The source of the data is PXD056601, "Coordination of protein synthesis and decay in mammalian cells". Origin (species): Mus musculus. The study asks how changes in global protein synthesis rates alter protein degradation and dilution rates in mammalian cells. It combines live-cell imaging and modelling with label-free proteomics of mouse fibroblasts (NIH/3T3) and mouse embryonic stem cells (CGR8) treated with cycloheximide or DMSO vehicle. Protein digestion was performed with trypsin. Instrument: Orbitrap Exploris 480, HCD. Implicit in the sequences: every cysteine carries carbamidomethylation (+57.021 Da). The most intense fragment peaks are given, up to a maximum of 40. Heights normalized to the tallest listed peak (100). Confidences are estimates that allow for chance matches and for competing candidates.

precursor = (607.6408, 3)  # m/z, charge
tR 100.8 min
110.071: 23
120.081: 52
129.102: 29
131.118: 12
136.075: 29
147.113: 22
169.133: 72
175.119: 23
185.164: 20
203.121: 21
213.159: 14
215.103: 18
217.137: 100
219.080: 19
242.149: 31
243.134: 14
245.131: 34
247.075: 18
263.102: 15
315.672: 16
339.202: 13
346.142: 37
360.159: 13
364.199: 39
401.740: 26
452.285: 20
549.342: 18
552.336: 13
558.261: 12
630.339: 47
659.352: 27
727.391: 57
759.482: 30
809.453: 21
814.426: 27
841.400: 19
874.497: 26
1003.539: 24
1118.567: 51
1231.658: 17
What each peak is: 147.113 [y1 +K] | 874.497 [y9] | 1003.539 [y10 +E] | 1118.567 [y11 +D] | 1231.658 [y12 +L] | 245.131 [b2 +IM] | 129.102 [y1-H2O] | 217.137 [a2] | 346.142 [internal-MVD] | 360.159 [internal-DML]
Rank 1: IMVDMLDEDGSGKLGLK [90%]
Mods: none
Matched intensity: 31%
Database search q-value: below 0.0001
Source protein: Calpain-2 catalytic subunit (Capn2, O08529)
Position in protein: 579-595
Likely co-fragmented peptide: LPGALPPYAESPPCVVR, charge 3, m/z 608.32; its peaks: 175.119 [y1] | 339.202 [b4] | 452.285 [b5] | 549.342 [b6] | 630.339 [y5] | 727.391 [y6] | 809.453 [b8] | 814.426 [y7]